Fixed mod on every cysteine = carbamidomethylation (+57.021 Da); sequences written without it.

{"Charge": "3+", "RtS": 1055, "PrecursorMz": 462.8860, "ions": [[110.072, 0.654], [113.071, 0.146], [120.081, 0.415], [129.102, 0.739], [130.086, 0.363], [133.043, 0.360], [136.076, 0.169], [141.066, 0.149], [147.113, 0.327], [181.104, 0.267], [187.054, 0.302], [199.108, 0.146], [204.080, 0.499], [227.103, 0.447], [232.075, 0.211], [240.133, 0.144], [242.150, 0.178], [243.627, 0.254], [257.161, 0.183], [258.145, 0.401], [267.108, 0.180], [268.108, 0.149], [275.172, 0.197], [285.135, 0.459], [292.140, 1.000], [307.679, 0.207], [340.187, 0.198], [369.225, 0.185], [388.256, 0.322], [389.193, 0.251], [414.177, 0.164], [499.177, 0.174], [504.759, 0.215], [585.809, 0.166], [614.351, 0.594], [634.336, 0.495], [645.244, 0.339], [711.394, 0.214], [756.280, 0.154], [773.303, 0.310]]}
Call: CAFHEQPELQK
Conf.: confident, 99%
Also possible: none close
Mods: only the fixed ones
Molecular formula: C60H91N17O19S
Precursor mass error: -2.6 ppm
Cleavages seen: 7 of 10
Precursor neutral mass: 1385.636 Da
Order not shown by the fragments: C1-A2, H4-E5, P7-E8
Ion assignments: {"147.113": "y1", "275.172": "y2", "388.256": "y3", "614.351": "y5", "307.679": "y5²⁺", "504.759": "y8²⁺", "232.075": "b2", "645.244": "b5", "773.303": "b6", "129.102": "y1-H2O", "130.086": "y1-NH3", "257.161": "y2-H2O", "258.145": "y2-NH3", "756.280": "b6-NH3", "133.043": "a1", "204.080": "a2", "199.108": "int PE-CO", "227.103": "int PE", "242.150": "int LQ", "267.108": "int HE", "285.135": "int FH", "340.187": "int PEL", "414.177": "int FHE", "110.072": "Imm-H", "120.081": "Imm-F"}

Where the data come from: Biological source: Homo sapiens. The sample: material: sputum. The protein sample was treated with trypsin for digestion. Source instrument: Q Exactive HF.